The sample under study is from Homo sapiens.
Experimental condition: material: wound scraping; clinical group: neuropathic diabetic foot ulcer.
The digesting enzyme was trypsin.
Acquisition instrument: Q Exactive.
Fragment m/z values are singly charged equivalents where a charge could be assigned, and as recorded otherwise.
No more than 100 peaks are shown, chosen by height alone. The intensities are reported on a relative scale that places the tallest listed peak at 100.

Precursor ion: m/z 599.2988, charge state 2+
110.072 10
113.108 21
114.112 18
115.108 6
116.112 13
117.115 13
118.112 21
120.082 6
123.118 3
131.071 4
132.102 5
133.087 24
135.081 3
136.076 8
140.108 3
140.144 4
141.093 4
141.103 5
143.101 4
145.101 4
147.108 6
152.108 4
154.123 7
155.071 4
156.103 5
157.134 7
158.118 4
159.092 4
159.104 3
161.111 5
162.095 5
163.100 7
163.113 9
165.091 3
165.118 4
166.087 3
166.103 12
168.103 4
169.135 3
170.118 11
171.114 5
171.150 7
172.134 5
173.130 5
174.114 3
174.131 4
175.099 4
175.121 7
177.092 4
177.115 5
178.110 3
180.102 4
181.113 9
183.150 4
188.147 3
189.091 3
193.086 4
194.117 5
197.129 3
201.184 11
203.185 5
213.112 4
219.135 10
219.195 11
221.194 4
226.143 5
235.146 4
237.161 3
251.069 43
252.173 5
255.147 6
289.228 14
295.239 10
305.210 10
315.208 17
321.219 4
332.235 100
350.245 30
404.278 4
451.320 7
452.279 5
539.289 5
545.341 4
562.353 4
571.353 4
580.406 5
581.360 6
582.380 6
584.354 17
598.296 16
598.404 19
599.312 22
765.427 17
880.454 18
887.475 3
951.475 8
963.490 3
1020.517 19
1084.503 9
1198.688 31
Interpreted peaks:
132.102	y1
136.076	imm Y
171.114	b2
219.135	y2
545.341	y5
765.427	y7
880.454	y8
963.490	y9-CH4SO
1020.517	y10-CH4SO
1084.503	y10
Top hit: LGM[+15.9949]DGYRGISL
Match confidence: likely, 80%
Alternatives: something unlisted, long shot, 20%
Neutral mass: 1196.583 Da